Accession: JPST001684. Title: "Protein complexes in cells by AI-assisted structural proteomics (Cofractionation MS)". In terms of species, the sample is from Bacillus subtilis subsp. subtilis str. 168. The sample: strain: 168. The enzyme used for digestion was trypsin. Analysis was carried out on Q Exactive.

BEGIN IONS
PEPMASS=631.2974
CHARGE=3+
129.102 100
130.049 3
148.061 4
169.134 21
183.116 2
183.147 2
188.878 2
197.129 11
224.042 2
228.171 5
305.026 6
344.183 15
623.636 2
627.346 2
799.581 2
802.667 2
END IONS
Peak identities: y3^2+ +FAK 183.116, b3 +ETI 344.183, y1-H2O 129.102
ID: ETIYGDSPYDMAALFAK
Match confidence: 0.60
Measured neutral mass: 1890.870 Da